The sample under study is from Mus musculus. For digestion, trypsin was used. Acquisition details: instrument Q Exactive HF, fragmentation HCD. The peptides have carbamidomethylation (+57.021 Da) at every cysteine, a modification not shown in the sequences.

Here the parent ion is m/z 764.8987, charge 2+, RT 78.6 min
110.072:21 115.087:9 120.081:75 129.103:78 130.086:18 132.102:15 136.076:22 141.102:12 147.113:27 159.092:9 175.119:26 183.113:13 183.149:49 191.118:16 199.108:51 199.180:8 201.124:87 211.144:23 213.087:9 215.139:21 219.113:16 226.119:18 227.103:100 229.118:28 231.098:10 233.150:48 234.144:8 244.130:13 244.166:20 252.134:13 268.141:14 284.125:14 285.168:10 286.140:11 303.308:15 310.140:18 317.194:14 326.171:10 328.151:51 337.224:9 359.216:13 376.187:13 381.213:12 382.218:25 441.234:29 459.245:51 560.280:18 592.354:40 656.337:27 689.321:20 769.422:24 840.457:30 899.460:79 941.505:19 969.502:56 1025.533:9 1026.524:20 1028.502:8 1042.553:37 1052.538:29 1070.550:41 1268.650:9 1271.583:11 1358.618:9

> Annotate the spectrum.
132.102 is y1; 233.150 is y2; 459.245 is y4; 285.168 is b2; 656.337 is b5; 769.422 is b6; 840.457 is b7; 969.502 is b8; 1070.550 is b9; 215.139 is y2-18; 441.234 is y4-18; 268.141 is b2-17; 1052.538 is b9-18; 941.505 is a8; 1042.553 is a9; 310.140 is int. ETP-18; 328.151 is int. ETP

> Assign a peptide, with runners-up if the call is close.
  QRLEEIAETPETI, probability 98%
Likely co-fragmented peptide: DIFAMDDKSENEPIENEAAR (3+), giving 175.119 is y1; 229.118 is b2; 317.194 is y3; 376.187 is b3; 560.280 is y5; 689.321 is y6; 899.460 is y8; 1028.502 is y9; 1271.583 is y11; 1358.618 is y12